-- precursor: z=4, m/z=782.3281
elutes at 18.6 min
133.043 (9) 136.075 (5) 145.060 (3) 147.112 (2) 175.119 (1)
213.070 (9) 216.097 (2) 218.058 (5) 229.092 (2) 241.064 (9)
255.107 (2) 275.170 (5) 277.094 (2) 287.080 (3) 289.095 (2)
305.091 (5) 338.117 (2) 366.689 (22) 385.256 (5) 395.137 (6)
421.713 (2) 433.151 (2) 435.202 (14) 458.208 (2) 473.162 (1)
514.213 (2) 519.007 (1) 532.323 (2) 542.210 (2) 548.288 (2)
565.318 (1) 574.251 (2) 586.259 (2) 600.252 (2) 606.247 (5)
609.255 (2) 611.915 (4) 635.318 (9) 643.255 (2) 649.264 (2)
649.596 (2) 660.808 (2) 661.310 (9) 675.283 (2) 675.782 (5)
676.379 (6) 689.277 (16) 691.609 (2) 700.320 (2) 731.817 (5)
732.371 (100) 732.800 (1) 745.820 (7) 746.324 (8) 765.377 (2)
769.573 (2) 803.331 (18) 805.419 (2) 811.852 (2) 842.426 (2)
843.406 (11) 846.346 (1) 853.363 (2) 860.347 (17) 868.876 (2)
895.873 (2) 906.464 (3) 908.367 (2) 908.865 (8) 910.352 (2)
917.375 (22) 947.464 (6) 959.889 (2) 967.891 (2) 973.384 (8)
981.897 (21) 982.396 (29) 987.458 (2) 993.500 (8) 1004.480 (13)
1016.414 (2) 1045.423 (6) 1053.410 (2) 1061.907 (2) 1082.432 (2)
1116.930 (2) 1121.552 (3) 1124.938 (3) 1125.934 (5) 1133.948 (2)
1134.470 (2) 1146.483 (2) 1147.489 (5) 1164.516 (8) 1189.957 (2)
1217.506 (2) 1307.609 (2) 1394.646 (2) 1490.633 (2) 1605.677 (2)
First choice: C[Pyro-carbamidomethyl]PPGFTQHHTAC[Carbamidomethyl]IDNNEC[Carbamidomethyl]GSQPSLC[Carbamidomethyl]GAK - likely, 75%
Peak annotations: 732.371 y(7) | 982.396 y(18)-NH3++ | 917.375 b(16)++ | 366.689 y(7)++ | 981.897 b(17)++ | 803.331 b(14)++ | 860.347 b(15)++ | 689.277 b(12)++ | 435.202 y(4) | 1004.480 y(10) | 843.406 y(8)-NH3 | 133.043 imm. C(cam) | 635.318 y(6) | 213.070 a(2) | 241.064 b(2) | 973.384 b(17)-NH3++ | 746.324 b(13)++ isotope | 1164.516 y(11) | 908.865 b(16)-NH3++ | 745.820 b(13)++ | 395.137 b(4) | 947.464 y(9) | 1045.423 b(9) | 305.091 int C[Carbamidomethyl]GS | 1147.489 y(11)-NH3 | 218.058 int C[Carbamidomethyl]G | 275.170 y(3) | 611.915 b(16)+++ | 1124.938 b(20)-H2O++ | 145.060 int GS | 287.080 int C[Carbamidomethyl]GS-H2O | 548.288 y(5) | 1133.948 b(20)++ | 1053.410 b(18)-NH3++ | 514.213 b(9)-H2O++ | 216.097 int SQ | 458.208 int PSLC[Carbamidomethyl] | 1146.483 b(10) | 1217.506 b(11) | 421.713 y(8)-H2O++ | 908.367 b(8) | 600.252 b(11)-H2O++ | 1061.907 b(18)++ | 609.255 b(11)++ | 987.458 y(10)-NH3 | 289.095 int C[Carbamidomethyl]GA | 574.251 y(11)-NH3++ | 433.151 int C[Carbamidomethyl]GSQ | 542.210 b(5) | 842.426 y(8)-H2O | 1605.677 b(14) | 643.255 b(6) | 147.112 y(1) | 1490.633 b(13) | 229.092 int NN | 338.117 b(3) | 473.162 int DNNE

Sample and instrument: The specimen is from Homo sapiens. Recorded for this sample: strain: HEK293T; material: recombinant protein purified from conditioned medium; genotype: wild type; protein: FBN2 C-terminal fragment. Proteins were digested with trypsin. Measured on Q Exactive (HCD).